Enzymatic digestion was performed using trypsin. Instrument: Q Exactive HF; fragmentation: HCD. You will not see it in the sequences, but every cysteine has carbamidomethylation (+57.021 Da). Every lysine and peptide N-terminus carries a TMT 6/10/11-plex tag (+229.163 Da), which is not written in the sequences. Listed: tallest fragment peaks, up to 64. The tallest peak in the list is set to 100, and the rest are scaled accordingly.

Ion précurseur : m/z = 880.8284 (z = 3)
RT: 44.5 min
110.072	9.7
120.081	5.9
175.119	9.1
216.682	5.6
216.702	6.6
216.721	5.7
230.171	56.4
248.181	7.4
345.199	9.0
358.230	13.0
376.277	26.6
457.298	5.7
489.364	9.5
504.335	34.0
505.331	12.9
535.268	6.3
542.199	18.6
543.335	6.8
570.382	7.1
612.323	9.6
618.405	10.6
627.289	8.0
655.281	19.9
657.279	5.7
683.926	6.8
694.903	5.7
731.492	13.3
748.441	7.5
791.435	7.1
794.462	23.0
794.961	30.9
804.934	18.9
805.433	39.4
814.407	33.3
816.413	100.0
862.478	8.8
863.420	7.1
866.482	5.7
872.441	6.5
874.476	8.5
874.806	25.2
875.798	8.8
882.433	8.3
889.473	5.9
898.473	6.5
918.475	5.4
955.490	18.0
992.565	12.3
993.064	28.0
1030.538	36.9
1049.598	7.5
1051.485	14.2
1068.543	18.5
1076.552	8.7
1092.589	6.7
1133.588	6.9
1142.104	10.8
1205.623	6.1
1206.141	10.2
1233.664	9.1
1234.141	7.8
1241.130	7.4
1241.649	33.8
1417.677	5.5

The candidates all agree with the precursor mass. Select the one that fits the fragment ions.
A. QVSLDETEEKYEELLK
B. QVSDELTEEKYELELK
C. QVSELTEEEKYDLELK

The answer is QVSELTEEEKYDLELK, option C.

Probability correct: 0.99
Peak assignments:
230.171	cleaved tag
358.230	b1
376.277	y1
457.298	b2
489.364	y2
618.405	y3
683.926	y7^2
731.492	y4
748.441	y8^2
874.806	precursor-H2O^3
889.473	b11-NH3^2
955.490	b12^2
992.565	y6-NH3
1076.552	b14^2
1092.589	y14^2
1133.588	y15-NH3^2
1142.104	y15^2